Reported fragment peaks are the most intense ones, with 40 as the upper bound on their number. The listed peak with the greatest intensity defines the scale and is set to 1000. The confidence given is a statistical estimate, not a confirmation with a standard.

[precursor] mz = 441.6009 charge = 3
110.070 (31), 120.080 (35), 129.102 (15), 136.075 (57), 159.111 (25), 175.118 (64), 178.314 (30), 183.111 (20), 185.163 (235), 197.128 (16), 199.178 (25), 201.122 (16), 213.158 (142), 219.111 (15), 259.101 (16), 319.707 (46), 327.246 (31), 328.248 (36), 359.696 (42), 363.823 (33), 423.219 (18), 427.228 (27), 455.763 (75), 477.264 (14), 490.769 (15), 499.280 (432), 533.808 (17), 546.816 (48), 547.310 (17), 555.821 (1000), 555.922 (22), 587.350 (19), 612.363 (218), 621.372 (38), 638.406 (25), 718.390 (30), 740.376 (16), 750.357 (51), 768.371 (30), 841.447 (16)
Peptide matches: {"VLISGNTPPLRR": "99%"}
PTMs: none; Formula: C58H103N19O16; Monoisotopic mass: 1321.7830 Da; Error: -1.6 ppm; Matched intensity: 78%; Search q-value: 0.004; Cleavage: one end was not made by the enzyme; Order taken from the database: G5-T7, P8-R11
Explained peaks: 175.118 y1 | 638.406 y5 | 319.707 y5++ | 455.763 y8++ | 499.280 y9++ | 555.821 y10++ | 612.363 y11++ | 213.158 b2 | 490.769 y9-NH3++ | 546.816 y10-H2O++ | 547.310 y10-NH3++ | 185.163 a2 | 183.111 int(IS-H2O) | 201.122 int(IS) | 259.101 int(SGN)

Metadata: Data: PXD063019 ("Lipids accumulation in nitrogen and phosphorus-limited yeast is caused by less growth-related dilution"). Organisms in this study: Yarrowia lipolytica and Rhodotorula toruloides. Sample details: strain: IFO0880; material: cells; method: label-free data-dependent acquisition, Orbitrap Fusion Lumos. Digest: trypsin. Fragmented by HCD.